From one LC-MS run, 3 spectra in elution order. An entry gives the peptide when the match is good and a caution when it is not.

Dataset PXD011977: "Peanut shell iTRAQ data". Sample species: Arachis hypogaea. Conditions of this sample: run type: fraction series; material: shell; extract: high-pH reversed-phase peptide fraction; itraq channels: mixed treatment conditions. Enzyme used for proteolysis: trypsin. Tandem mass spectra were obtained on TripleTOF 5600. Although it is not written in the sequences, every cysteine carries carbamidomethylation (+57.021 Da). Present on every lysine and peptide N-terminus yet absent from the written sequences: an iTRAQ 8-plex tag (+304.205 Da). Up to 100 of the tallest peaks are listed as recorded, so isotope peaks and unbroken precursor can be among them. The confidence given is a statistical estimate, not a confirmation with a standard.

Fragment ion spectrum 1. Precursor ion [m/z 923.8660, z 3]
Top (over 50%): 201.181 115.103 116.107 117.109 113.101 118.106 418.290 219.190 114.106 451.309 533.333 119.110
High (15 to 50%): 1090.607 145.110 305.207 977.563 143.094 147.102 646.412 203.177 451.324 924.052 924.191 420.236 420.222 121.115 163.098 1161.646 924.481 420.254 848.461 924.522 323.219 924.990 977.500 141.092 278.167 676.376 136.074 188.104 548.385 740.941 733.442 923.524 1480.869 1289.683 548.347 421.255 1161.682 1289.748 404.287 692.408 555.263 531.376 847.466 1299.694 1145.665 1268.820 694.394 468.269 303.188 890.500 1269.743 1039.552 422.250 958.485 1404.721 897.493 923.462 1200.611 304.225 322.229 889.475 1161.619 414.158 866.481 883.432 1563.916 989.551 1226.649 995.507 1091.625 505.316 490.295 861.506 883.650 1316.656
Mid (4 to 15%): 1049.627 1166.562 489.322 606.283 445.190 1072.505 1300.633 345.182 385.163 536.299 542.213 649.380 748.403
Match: DILSDELAQPN(deam)GNVDKK (0.90); alternatively DILSDELAQPNGN(deam)VDKK (0.05)
Localization is not certain.
Modifications: deamidation on N11
Residues the ladder does not order: N11-K16
Ions assigned under the best match:
  114.11 tag reporter
  115.10 tag reporter
  116.11 tag reporter
  117.11 tag reporter
  118.11 tag reporter
  119.11 tag reporter
  121.12 tag reporter
  420.24 b1
  451.32 y1
  533.33 b2
  646.41 b3
  692.41 y7^2+
  733.44 b4
  740.94 y8^2+
  848.46 b5
  977.50 b6
  1090.61 b7
  1161.62 b8
  1289.68 b9
  1480.87 y8

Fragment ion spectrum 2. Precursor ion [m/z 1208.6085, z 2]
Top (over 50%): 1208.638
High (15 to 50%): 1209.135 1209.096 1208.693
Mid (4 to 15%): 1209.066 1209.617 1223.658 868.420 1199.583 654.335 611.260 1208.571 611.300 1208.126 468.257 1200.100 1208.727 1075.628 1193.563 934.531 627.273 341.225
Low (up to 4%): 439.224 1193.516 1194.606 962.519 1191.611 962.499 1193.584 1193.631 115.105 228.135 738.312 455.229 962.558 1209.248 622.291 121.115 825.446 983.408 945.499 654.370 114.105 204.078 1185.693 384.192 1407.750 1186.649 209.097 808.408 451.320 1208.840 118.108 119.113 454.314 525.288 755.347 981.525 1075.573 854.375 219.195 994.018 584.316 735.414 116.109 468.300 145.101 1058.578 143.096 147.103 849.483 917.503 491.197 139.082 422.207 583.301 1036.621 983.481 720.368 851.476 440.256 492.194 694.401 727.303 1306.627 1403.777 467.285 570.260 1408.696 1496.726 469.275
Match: YGEGPSNTLPLEQN(deam)GDYTR (0.40)
Ions assigned:
  114.11 tag reporter
  115.11 tag reporter
  116.11 tag reporter
  118.11 tag reporter
  119.11 tag reporter
  121.12 tag reporter
  422.21 y3-NH3
  439.22 y3
  525.29 b2
  654.34 b3
  808.41 b5
  854.38 y7
  983.41 y8
  1193.56 y10
  1199.58 precursor-H2O^2+
  1208.57 precursor^2+
  1306.63 y11

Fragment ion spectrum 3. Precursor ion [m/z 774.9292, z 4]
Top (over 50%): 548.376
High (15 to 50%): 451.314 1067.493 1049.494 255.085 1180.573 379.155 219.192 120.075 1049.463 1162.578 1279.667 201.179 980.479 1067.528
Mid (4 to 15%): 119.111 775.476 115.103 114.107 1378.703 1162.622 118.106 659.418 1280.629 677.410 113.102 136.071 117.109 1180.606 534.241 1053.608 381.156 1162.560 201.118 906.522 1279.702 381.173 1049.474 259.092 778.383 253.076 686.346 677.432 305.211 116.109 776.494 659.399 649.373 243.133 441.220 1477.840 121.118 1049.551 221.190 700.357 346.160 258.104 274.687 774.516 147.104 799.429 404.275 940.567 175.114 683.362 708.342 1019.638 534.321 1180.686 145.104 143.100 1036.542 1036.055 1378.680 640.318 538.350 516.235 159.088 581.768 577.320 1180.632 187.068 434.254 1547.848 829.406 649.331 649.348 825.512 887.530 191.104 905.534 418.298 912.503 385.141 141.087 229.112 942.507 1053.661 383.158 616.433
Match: TQDSEDSLVVLESGEALLEVEPK at M+1 (0.99)
Modifications: only the fixed ones
Residues the ladder does not order: T1-Q2, E5-S7, L11-L18, E19-V20
Ions assigned:
  113.10 tag reporter
  114.11 tag reporter
  115.10 tag reporter
  116.11 tag reporter
  117.11 tag reporter
  118.11 tag reporter
  119.11 tag reporter
  121.12 tag reporter
  274.69 y2^2+
  305.21 intact tag
  451.31 y1
  534.32 b2
  548.38 y2
  649.35 b3
  659.40 y3-H2O
  677.41 y3
  887.53 y5-H2O
  905.53 y5
  1049.47 b7-H2O
  1067.49 b7
  1162.56 b8-H2O
  1180.57 b8
  1180.63 y19^2+
  1378.70 b10